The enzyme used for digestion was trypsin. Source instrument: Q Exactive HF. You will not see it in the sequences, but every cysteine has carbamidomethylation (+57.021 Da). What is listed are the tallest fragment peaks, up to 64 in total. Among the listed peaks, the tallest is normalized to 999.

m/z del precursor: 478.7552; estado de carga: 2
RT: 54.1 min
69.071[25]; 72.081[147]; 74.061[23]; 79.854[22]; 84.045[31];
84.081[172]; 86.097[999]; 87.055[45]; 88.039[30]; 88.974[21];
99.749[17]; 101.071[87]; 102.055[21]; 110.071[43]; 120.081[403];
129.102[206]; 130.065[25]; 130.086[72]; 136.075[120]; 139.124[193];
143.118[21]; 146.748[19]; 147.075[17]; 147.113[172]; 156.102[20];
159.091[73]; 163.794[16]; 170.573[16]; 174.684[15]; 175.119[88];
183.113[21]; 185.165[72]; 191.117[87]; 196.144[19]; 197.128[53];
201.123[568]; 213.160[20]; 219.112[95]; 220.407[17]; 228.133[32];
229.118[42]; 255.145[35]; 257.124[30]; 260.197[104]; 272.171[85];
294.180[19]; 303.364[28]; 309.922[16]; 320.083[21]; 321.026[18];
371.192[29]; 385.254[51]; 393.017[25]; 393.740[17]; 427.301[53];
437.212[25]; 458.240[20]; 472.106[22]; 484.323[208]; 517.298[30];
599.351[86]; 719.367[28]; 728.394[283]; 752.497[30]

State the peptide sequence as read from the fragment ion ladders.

The precursor sits at m/z 478.7552 with charge 2+, so the neutral mass is 955.496 Da.

y series from the C-terminal end, starting value H2O + H+ (19.018):
y1 175.119: +156.101 = R
y2 272.171: +97.052 = P
y3 385.254: +113.083 = L/I
y4 484.323: +99.069 = V
y5 599.351: +115.028 = D
y6 728.394: +129.043 = E
From the final y ion to the full peptide (MH+): 228.11 = tentatively D + L/I, or E + V, or M + P, order unknown

From these steps alone: <gap 228.11>EDVLPR. Read L as L or I.

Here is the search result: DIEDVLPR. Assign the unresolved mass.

Gap 228.11 -> DI (228.111)
Its calculated mass is 955.497 Da, and the precursor gives 955.496.

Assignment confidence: confident
Fragment annotation: {"72.081": "V immonium", "84.045": "E-H2O immonium", "86.097": "L/I immonium", "88.039": "a1", "102.055": "E immonium", "175.119": "y1", "185.165": "internal-VL-CO", "201.123": "a2", "213.160": "internal-VL", "229.118": "b2", "255.145": "y2-NH3", "272.171": "y2", "385.254": "y3", "484.323": "y4", "599.351": "y5", "728.394": "y6"}